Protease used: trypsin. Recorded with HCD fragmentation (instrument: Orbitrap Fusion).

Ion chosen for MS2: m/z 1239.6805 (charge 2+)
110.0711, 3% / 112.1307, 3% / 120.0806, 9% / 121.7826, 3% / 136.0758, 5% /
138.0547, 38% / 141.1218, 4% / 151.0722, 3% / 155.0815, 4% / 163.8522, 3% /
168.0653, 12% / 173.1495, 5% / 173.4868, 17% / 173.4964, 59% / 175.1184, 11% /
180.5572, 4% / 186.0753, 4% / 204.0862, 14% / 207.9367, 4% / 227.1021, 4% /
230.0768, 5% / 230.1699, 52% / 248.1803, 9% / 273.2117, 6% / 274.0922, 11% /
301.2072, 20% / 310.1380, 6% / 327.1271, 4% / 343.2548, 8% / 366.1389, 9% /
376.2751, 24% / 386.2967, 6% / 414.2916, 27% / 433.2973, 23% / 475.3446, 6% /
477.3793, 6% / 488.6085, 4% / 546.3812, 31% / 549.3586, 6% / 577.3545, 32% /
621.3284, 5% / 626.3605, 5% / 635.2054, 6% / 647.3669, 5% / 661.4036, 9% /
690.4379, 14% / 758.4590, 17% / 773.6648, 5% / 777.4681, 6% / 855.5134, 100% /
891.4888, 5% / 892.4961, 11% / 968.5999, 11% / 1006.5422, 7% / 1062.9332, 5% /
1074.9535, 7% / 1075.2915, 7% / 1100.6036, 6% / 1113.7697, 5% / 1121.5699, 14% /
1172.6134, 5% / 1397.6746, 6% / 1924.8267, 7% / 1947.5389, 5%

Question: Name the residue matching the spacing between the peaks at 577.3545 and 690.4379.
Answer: The two peaks differ by 113.0834; this matches leucine or isoleucine (L/I), residue mass 113.0841.

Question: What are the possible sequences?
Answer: (+229.16)-ALYLSDNDFEILPPDIGK(+229.16)
How sure: 0.99

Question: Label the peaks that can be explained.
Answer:
376.28 → y1
433.30 → y2
546.38 → y3
661.40 → y4
758.46 → y5
855.51 → y6
968.60 → y7
301.21 → b1
414.29 → b2
577.35 → b3
690.44 → b4
777.47 → b5
892.50 → b6
1006.54 → b7
1121.57 → b8
1397.67 → b10
273.21 → a1
386.30 → a2
549.36 → a3
230.08 → internal DN
310.14 → internal PPD
120.08 → imm(F)
136.08 → imm(Y)
230.17 → intact tag

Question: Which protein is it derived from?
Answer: Ras suppressor protein 1 (RSU1, A0A8D0RSJ5), residues 138 to 155; the same sequence is also encoded elsewhere (other genes: 2).

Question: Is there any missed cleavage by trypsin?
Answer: None.